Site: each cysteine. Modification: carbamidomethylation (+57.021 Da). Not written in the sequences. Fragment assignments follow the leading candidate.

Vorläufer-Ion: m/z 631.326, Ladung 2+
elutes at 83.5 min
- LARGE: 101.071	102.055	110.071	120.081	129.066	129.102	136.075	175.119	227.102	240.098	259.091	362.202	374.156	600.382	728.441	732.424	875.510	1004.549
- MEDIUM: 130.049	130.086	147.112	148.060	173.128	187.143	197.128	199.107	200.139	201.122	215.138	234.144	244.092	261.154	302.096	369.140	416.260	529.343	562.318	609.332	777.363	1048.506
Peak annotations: 175.119 (y1) | 416.260 (y3) | 529.343 (y4) | 600.382 (y5) | 728.441 (y6) | 875.510 (y7) | 1004.549 (y8) | 240.098 (b2-H2O) | 369.140 (b3-H2O) | 102.055 (a1) | 101.071 (immonium Q) | 120.081 (immonium F)
Candidate sequences: {"EQEFQALQLR": "good"}
Formula: C55H88N16O18; Monoisotopic mass: 1260.6463 Da; Share of listed intensity explained: 33%; Backbone bonds with an ion: 7 of 9; Protein: RRBP1 (MEDL_53555, A0A8S3U668); Residues the ladder does not order: E1-Q2, Q8-L9

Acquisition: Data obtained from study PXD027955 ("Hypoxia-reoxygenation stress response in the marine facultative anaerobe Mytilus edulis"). Taxonomy: Mytilus edulis. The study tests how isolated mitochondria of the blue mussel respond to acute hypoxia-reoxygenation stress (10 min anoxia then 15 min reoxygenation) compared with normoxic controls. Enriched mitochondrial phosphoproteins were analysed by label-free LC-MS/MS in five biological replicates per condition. The sample: material: digestive gland mitochondria; extract: phosphoprotein enrichment; treatment: hypoxia-reoxygenation (10 min anoxia, 15 min reoxygenation). Digestion protease: trypsin. The spectra were recorded on Q Exactive.